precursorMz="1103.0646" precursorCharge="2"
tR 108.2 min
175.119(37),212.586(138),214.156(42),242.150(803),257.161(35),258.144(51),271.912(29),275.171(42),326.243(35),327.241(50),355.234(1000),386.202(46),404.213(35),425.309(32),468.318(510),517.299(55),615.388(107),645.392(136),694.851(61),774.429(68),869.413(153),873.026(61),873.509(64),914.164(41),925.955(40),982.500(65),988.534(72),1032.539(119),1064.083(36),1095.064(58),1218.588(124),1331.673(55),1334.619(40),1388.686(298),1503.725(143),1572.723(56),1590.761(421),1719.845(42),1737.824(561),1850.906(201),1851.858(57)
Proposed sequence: [+43.0058]-VVLLFSDGLDDDVEKLEQK
How sure: near certain
Modified residues: carbamylation on the N-terminus
Calculated monoisotopic mass: 2204.1212 Da
Matched intensity: 88%
Bond coverage: 15 of 18
Source protein: Collagen alpha-6(VI) chain (COL6A6, A6NMZ7)
Location: 1298-1316
Measured neutral mass: 2204.115 Da
Order not fixed by the main ion series: V1-V2, Q18-K19
Labelled peaks: 355.234 [b3], 242.150 [b2], 1737.824 [y15], 468.318 [b4], 1590.761 [y14], 1388.686 [y12], 1850.906 [y16], 869.413 [y15(2+)], 1503.725 [y13], 645.392 [y5], 1218.588 [y10], 615.388 [b5], 988.534 [y8], 774.429 [y6], 982.500 [y17(2+)], 873.509 [y7], 694.851 [y12(2+)], 1331.673 [y11], 517.299 [y4], 258.144 [y2-NH3], 327.241 [a3], 386.202 [y3-H2O], 214.156 [a2], 275.171 [y2], 925.955 [y16(2+)], 257.161 [y2-H2O], 404.213 [y3], 326.243 [int. VLL]

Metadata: The sample was obtained from Homo sapiens. The protein sample was treated with trypsin for digestion. Tandem mass spectra were obtained by HCD.